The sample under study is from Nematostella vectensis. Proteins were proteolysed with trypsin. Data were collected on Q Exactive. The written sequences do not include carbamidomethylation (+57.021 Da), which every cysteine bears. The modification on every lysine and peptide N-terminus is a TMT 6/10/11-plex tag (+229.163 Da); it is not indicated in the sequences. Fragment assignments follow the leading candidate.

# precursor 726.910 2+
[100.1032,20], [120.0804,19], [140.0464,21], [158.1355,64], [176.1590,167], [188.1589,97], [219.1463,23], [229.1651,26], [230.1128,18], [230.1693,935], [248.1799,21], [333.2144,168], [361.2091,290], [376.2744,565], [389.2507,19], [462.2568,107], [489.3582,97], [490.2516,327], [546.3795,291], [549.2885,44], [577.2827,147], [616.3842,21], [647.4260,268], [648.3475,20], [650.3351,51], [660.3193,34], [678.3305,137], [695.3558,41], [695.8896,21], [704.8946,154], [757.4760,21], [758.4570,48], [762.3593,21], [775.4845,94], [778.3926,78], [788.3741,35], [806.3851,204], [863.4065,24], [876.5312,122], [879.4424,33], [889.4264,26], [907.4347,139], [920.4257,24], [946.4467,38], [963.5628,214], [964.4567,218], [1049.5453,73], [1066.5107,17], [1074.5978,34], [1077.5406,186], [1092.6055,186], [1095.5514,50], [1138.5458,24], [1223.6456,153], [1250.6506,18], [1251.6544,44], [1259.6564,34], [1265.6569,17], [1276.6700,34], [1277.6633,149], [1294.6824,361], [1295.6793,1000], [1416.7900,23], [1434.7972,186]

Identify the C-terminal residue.
Lysine, written K.

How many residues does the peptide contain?
Length: 9 residues.

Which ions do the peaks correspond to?
230.1693 = tag ion | 376.2744 = y1 | 490.2516 = b2 | 546.3795 = y3 | 361.2091 = b1 | 647.4260 = y4 | 964.4567 = b7 | 963.5628 = y7 | 806.3851 = b5 | 1092.6055 = y8 | 1077.5406 = b8 | 333.2144 = a1 | 577.2827 = b3 | 907.4347 = b6 | 678.3305 = b4 | 876.5312 = y6 | 462.2568 = a2 | 489.3582 = y2 | 775.4845 = y5 | 778.3926 = a5 | 1049.5453 = a8 | 650.3351 = a4 | 758.4570 = y5-NH3 | 549.2885 = a3 | 946.4467 = b7-H2O | 788.3741 = b5-H2O | 1074.5978 = y8-H2O | 660.3193 = b4-H2O | 879.4424 = a6 | 889.4264 = b6-H2O | 757.4760 = y5-H2O | 230.1128 = internal TQ

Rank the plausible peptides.
MESTQTGIK (almost certain)

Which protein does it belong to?
ZU5 domain-containing protein (NEMVEDRAFT_v1g92223, A7RSW5), residues 30 to 38.